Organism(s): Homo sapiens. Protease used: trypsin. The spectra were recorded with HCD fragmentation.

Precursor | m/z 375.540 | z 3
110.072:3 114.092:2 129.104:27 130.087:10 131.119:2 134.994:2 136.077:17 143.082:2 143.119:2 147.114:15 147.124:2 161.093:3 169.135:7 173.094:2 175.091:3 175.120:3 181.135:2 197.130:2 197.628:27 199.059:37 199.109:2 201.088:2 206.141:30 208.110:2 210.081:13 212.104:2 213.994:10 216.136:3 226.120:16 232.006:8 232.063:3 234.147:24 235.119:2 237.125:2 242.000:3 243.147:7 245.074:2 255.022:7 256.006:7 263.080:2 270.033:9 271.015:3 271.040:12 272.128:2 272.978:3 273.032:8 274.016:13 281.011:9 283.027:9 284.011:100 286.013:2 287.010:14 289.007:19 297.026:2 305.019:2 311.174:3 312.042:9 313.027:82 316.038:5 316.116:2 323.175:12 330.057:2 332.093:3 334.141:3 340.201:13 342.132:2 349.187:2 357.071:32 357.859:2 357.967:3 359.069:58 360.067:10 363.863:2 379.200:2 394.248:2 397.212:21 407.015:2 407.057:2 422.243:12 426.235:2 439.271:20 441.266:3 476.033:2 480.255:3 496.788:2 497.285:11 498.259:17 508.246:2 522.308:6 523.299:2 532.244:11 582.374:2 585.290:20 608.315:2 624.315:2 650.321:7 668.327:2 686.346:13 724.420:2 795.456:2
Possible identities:
  KNPVTSTYSK [99%]
Modifications: none; Explained intensity: 28%; Backbone bonds with an ion: 8 of 9; Protein: 5'-AMP-activated protein kinase catalytic subunit alpha-1 (PRKAA1, Q13131); Measured neutral mass: 1123.598 Da; Order not fixed by the main ion series: K1-N2
Identified fragments:
- 147.114: y_1+
- 234.147: y_2+
- 397.212: y_3+
- 199.109: y_3++
- 498.259: y_4+
- 585.290: y_5+
- 686.346: y_6+
- 243.147: b_2+
- 340.201: b_3+
- 439.271: b_4+
- 129.104: y_1-H2O+
- 130.087: y_1-NH3+
- 216.136: y_2-H2O+
- 379.200: y_3-H2O+
- 480.255: y_4-H2O+
- 668.327: y_6-H2O+
- 226.120: b_2-NH3+
- 323.175: b_3-NH3+
- 422.243: b_4-NH3+
- 522.308: b_5-H2O+
- 311.174: internal NPV
- 136.077: Y immonium